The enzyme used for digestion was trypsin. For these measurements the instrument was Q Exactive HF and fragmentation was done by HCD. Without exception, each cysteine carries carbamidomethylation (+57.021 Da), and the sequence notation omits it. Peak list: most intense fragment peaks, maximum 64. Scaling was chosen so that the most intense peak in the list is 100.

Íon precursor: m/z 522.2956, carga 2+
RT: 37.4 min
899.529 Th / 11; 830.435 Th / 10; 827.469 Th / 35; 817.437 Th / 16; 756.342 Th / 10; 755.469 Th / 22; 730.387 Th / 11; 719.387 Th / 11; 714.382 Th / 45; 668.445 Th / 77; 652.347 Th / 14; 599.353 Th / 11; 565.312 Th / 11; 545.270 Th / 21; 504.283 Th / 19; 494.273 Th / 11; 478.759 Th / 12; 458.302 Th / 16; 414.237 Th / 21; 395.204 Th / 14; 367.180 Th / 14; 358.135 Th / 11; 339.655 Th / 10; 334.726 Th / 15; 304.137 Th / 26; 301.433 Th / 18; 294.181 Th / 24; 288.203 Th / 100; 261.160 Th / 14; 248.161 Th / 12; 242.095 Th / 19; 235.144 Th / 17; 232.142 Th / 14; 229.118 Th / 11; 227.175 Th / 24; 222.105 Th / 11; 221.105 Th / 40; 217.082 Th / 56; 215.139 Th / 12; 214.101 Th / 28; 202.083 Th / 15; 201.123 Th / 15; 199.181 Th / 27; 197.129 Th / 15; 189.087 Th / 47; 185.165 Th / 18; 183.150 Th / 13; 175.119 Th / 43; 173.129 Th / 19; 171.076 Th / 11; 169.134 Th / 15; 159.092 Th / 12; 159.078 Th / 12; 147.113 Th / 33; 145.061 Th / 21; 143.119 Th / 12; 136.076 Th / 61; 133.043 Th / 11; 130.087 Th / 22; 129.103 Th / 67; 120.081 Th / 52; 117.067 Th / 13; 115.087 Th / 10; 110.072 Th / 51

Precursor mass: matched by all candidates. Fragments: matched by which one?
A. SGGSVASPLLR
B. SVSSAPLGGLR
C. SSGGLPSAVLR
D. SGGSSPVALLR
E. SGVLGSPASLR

Answer: D

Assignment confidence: 0.99
Identified fragments:
117.067	a2
145.061	b2
175.119	y1
202.083	b3
288.203	y2
334.726	y6^2
358.135	b5-H2O
668.445	y6
755.469	y7
899.529	y9